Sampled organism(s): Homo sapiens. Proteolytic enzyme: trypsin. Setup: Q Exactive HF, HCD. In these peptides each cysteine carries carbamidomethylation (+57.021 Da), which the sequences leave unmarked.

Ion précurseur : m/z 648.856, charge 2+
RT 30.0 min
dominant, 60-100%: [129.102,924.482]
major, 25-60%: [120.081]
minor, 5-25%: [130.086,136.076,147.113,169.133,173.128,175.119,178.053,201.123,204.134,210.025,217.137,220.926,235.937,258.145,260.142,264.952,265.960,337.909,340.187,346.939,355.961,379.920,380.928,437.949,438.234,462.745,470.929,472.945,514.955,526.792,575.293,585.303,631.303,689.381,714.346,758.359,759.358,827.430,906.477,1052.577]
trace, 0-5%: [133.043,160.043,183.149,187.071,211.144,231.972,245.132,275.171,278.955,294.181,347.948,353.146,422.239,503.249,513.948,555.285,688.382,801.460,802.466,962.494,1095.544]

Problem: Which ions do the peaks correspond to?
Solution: y1 +K = 147.113 | y2 +F = 294.181 | y3 +Q = 422.239 | y4 +Y = 585.303 | y5 +E = 714.346 | y6 +L = 827.430 | y7 +P = 924.482 | y7^2 = 462.745 | y8 +K = 1052.577 | y8^2 = 526.792 | b2 +IM = 245.132 | b7^2 = 438.234 | y1-H2O = 129.102 | y1-NH3 = 130.086 | y7-H2O = 906.477 | a2 = 217.137 | internal PLE = 340.187 | internal PLEY = 503.249 | F immonium = 120.081 | Y immonium = 136.076

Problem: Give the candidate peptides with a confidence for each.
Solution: IMKPLEYQFK
Est. probability: 99%